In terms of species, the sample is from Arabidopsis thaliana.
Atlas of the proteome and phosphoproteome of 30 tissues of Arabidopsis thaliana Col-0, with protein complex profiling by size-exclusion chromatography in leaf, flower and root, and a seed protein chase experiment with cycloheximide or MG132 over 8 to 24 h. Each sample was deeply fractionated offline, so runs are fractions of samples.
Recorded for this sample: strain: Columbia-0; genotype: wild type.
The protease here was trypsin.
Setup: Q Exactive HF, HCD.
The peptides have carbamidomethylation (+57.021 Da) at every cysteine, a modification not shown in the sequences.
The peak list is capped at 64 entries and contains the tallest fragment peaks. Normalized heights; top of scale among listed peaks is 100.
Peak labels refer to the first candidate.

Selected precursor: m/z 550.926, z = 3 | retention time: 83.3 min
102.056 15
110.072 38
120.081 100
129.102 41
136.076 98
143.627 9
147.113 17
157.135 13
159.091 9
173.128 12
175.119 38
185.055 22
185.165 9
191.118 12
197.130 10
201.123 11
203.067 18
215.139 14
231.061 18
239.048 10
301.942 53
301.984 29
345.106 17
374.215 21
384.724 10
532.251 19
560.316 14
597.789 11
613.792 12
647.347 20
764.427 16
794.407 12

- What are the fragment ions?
  175.12 y1 | 374.22 y3 | 560.32 y5 | 647.35 y6 | 794.41 y7 | 231.06 b2 | 345.11 b3 | 203.07 a2 | 110.07 imm. H | 120.08 imm. F

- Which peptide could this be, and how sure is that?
  DDNLFDHFSSVAQR
Posterior probability: 0.90

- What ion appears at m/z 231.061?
  The ion b2 gives the peak at m/z 231.061; it corresponds to the first 2 residues (DD), charge 1+.

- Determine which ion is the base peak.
  m/z 120.081: imm. F, the immonium ion of phenylalanine.

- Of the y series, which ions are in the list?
  y1, y3, y5, y6 and y7.